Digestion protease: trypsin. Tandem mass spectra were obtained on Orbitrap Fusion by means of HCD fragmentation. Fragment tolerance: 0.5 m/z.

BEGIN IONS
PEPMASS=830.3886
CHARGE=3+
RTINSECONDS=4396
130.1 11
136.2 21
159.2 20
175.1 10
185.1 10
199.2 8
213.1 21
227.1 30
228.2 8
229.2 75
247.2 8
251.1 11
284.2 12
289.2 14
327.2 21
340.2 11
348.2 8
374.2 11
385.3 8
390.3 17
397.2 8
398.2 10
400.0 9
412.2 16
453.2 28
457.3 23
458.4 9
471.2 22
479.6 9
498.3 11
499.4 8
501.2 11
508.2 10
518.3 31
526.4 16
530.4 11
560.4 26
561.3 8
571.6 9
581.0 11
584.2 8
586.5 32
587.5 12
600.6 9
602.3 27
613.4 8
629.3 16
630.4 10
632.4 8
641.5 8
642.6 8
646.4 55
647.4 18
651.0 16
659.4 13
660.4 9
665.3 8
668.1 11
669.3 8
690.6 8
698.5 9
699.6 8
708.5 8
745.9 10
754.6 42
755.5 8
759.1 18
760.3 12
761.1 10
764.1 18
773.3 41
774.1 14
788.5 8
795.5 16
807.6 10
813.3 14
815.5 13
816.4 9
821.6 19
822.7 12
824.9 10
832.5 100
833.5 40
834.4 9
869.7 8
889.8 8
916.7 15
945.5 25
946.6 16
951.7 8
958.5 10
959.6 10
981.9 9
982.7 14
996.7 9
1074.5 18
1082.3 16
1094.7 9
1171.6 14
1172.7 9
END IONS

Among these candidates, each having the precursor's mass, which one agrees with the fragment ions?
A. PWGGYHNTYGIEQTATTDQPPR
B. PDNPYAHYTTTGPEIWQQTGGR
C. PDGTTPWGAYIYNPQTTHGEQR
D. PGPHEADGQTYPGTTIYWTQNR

B, i.e. PDNPYAHYTTTGPEIWQQTGGR. Matches (b and y ions) = 11 for A, 26 for B, 5 for C and 7 for D.

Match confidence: high, 99%
Fragment ions: 136.2 [immonium Y], 159.2 [immonium W], 175.1 [y1], 185.1 [a2], 213.1 [b2], 289.2 [y3], 327.2 [b3], 390.3 [y4], 398.2 [b7^2], 501.2 [y5-NH3], 518.3 [y5], 530.4 [b9^2], 581.0 [b10^2], 586.5 [y10^2], 646.4 [y6], 647.4 [y6 13C], 665.3 [y12^2], 708.5 [b13^2], 764.1 [b14-H2O^2], 773.3 [b14^2], 832.5 [y7], 833.5 [y7 13C], 916.7 [y16^2], 945.5 [y8], 946.6 [y8 13C], 958.5 [b8], 1074.5 [y9], 1082.3 [y19^2], 1171.6 [y10], 1172.7 [y10 13C]